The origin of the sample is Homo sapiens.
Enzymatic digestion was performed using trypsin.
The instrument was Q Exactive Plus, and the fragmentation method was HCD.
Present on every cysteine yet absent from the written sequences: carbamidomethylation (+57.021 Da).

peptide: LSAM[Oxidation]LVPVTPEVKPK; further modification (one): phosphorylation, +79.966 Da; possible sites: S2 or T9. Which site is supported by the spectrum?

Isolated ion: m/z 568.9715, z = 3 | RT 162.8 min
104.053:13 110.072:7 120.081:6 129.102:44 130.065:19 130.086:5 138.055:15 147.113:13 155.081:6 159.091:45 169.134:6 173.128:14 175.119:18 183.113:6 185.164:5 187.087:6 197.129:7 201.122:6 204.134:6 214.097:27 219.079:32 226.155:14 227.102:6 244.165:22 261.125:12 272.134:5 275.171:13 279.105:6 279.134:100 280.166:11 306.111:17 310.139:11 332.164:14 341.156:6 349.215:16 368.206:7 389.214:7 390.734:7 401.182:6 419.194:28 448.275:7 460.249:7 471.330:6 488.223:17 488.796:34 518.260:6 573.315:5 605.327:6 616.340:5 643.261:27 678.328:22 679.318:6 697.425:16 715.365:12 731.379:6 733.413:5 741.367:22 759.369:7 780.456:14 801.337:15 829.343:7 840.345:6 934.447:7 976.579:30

site: T9 | peptide: LSAM[Oxidation]LVPVT[Phospho]PEVKPK. Putting the modification on T9 matches b2 at 201.122 and b4 at 419.194; putting it on S2 does not.

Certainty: high
Identified fragments: 104.05: M immonium; 129.10: y1-H2O; 130.09: y1-NH3; 147.11: y1; 173.13: a2; 183.11: b2-H2O; 201.12: b2; 226.16: y2-H2O; 244.17: y2; 306.11: int. SAM[Oxidation]; 332.16: int. AM[Oxidation]L; 349.22: y6 2+; 390.73: y7-H3PO4 2+; 401.18: b4-H2O; 419.19: b4; 471.33: y4; 488.80: y9-H3PO4 2+; 697.43: y6; 731.38: b13 2+; 780.46: y7-H3PO4; 976.58: y9-H3PO4